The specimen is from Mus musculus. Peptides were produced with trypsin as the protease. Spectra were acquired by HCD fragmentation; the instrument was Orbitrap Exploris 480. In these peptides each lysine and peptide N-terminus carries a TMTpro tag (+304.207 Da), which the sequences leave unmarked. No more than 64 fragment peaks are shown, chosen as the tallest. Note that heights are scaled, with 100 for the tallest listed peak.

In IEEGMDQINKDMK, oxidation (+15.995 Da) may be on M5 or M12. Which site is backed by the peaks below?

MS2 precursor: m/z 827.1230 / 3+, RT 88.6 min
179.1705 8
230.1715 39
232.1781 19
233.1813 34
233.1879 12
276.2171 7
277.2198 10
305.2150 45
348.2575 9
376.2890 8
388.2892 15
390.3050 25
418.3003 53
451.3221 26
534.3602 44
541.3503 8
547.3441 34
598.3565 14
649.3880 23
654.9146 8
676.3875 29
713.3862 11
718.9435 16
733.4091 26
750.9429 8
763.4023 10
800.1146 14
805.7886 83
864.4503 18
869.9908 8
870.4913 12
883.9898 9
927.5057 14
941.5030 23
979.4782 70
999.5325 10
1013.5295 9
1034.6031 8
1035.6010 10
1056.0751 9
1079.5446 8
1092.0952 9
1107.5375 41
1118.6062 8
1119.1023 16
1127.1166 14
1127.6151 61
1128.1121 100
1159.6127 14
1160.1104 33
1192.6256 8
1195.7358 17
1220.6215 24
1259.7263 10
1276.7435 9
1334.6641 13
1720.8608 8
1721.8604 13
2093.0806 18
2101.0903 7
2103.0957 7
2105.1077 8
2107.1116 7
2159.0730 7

Localized to M12: IEEGMDQINKDM(ox)K. There is a fit between b6 at 979.4782, b7 at 1107.5375 and b8 at 1220.6215 and M12, and none between b6 at 979.4782, b7 at 1107.5375 and b8 at 1220.6215 and M5.

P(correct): 0.99
Identified fragments: 305.22: whole tag | 390.31: a1 | 418.30: b1 | 451.32: y1 | 534.36: y2-CH4SO | 547.34: b2 | 598.36: y2 | 649.39: y3-CH4SO | 676.39: b3 | 713.39: y3 | 718.94: y7-CH4SO++ | 733.41: b4 | 750.94: y7++ | 805.79: parent-CH4SO+++ | 864.45: b5 | 883.99: b10++ | 941.50: b11++ | 979.48: b6 | 1079.54: a7 | 1107.54: b7 | 1192.63: a8 | 1195.74: y5-CH4SO | 1220.62: b8 | 1259.73: y5 | 1334.66: b9